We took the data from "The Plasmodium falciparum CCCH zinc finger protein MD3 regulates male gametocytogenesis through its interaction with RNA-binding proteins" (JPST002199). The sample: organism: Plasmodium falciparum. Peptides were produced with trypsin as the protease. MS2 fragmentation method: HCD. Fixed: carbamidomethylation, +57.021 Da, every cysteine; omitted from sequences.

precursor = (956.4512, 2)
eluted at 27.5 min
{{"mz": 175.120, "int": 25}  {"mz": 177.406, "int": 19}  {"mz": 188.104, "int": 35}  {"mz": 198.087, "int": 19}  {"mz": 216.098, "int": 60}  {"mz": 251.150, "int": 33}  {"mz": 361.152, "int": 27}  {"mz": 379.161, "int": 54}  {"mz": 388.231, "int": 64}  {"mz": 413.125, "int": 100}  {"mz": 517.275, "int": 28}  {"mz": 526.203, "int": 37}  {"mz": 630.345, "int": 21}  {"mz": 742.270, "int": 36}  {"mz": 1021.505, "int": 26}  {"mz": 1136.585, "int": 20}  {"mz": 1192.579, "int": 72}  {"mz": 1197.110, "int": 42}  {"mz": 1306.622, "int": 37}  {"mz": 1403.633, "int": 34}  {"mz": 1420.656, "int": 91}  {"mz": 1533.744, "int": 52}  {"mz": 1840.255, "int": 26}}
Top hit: NTYINNGNNNYLENVR
How sure: 0.99
Mods: none
Calculated mass: 1910.8871 Da
Share of listed intensity explained: 65%
Bond coverage: 9 of 15
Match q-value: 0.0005
Order not shown by the fragments: N1-T2, G7-N8, N9-L12, N14-V15
Ion assignments:
175.120	y1
388.231	y3
517.275	y4
1021.505	y8
1192.579	y10
1306.622	y11
1420.656	y12
1533.744	y13
216.098	b2
379.161	b3
1403.633	y12-NH3
198.087	b2-H2O
361.152	b3-H2O
188.104	a2